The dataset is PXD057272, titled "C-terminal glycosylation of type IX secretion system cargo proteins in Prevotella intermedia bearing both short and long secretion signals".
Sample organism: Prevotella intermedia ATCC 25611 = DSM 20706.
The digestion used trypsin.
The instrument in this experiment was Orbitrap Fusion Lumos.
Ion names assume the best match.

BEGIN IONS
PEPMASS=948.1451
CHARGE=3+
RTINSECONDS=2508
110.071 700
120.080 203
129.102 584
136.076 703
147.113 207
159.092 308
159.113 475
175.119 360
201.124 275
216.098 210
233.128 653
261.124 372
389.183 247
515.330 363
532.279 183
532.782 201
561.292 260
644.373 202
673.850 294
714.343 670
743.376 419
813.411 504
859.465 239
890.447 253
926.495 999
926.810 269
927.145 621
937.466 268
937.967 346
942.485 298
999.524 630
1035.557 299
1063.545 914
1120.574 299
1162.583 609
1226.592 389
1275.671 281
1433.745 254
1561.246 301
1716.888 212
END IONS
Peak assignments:
y1	175.119
y5	515.330
y6	644.373
y8	859.465
y11	1226.592
b6	714.343
b7	813.411
b8	926.495
b9	1063.545
b9^2	532.279
b10	1120.574
y10-CH4SO	999.524
y11-CH4SO	1162.583
y12-CH4SO	1275.671
y14-CH4SO	1433.745
b14-H2O^2	743.376
a2	201.124
a9	1035.557
parent-CH4SO^3	926.810
NT internal	216.098
imm. H	110.071
imm. Y	136.076
b9^2+i	532.782
parent-CH4SO^3+i	927.145
Proposed peptides:
1. DIDRVDVLHGPQGTLYGM[+15.9949]NTEGGLIR (fairly confident)
Modifications: oxidation on M18; Formula: C121H196N36O41S; Precursor error: +1.9 ppm; Cleavages seen: 10 of 25; Precursor neutral mass: 2841.413 Da; Peptide ends: one end was not made by the enzyme; Residues whose order the peaks leave open: D1-D6, P11-L15, Y16-M18, N19-T20, G22-I25